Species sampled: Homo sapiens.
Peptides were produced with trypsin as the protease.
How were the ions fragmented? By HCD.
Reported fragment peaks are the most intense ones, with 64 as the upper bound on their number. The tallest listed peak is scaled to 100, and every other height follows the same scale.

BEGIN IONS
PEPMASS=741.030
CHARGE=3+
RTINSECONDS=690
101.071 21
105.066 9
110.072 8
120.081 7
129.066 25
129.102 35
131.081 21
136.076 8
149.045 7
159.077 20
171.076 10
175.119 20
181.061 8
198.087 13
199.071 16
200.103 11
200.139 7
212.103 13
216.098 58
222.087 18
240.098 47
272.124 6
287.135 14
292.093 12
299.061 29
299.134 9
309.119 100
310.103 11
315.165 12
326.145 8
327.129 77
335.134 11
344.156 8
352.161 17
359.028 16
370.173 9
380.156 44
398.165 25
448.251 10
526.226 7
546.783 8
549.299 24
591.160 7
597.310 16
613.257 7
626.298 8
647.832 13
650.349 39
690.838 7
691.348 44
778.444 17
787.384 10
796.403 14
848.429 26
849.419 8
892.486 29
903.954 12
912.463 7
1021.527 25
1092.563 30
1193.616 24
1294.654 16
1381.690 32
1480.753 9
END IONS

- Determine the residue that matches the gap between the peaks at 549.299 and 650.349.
  The separation is 101.050, consistent with threonine (T) at residue mass 101.048.

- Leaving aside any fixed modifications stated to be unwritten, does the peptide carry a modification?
  Yes. The peptide carries the following: cyclisation to pyroglutamate on the N-terminus.

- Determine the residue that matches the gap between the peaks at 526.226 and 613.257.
  The distance between the peaks is 87.031, which fits the residue mass of serine (S), 87.032.

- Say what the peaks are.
  101.071: immonium Q, 131.081: internal-SA-CO, 159.077: internal-SA, 175.119: y1, 198.087: internal-QS-H2O, 200.103: internal-AQ, 212.103: a2, 216.098: internal-QS, 222.087: b2-H2O, 240.098: b2, 287.135: internal-QSA, 299.134: a3, 309.119: b3-H2O, 310.103: b3-NH3, 315.165: internal-SQV, 326.145: internal-QSQ-H2O, 327.129: b3, 344.156: internal-QSQ, 370.173: a4, 380.156: b4-H2O, 398.165: b4, 448.251: y4, 526.226: b5, 546.783: y10++, 549.299: y5, 597.310: y11++, 613.257: b6, 647.832: y12++, 650.349: y6, 691.348: y13++, 778.444: y7, 796.403: y15-NH3++, 848.429: y16++, 892.486: y8, 912.463: y17++, 1021.527: y9, 1092.563: y10, 1193.616: y11, 1294.654: y12, 1381.690: y13, 1480.753: y14

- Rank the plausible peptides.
  (pyro)-QQSAQSQVSTTAENKTTTTAR
Est. probability: 0.99

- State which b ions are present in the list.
  b2, b3, b4, b5 and b6.

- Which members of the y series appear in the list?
  y1, y4, y5, y6, y7, y8, y9, y10, y11, y12, y13, y14, y16 and y17.

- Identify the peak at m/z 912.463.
  At m/z 912.463 the ion is y17++, which denotes the last 17 residues (QSQVSTTAENKTTTTAR), charge 2+.